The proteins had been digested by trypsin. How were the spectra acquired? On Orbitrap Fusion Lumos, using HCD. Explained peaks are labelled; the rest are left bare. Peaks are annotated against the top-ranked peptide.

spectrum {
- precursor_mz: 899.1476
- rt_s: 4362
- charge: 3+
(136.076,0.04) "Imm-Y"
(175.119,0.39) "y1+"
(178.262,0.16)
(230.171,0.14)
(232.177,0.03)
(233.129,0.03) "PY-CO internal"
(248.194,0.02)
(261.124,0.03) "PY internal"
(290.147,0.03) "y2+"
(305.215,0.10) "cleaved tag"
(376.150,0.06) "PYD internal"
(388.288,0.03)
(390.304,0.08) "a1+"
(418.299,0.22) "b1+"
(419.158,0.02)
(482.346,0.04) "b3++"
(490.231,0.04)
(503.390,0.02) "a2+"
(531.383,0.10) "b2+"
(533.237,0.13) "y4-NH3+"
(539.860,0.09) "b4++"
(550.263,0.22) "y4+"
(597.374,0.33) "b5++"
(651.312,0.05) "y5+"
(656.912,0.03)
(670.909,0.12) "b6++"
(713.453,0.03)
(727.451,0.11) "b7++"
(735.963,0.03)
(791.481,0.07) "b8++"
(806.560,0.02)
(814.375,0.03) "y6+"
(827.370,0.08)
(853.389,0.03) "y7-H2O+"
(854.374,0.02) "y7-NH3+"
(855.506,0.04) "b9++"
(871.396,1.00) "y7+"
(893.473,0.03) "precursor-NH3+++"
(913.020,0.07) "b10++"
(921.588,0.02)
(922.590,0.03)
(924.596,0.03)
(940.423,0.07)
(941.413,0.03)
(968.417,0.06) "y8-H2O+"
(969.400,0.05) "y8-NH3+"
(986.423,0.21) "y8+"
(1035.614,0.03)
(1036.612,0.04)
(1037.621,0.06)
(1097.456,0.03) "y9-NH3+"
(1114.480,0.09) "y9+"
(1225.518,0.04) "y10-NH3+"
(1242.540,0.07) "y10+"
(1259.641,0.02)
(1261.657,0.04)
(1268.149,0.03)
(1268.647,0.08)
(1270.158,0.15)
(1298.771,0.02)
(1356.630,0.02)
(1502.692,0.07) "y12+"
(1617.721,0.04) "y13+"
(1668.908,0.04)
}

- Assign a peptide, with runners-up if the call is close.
  (tmtpro)-LIK(tmtpro)DDFLQQN(deam)GYTPYDR (confidence 0.99)

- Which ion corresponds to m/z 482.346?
  m/z: 482.346 | Ion: b3++ | Description: the first 3 residues (LIK), charge 2+

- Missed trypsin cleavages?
  Missed sites: 1, after K3.

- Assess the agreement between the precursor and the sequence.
  The error is +2.2 ppm relative to the theoretical m/z of 899.1456.

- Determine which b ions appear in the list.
  b1, b2, b3, b4, b5, b6, b7, b8, b9 and b10.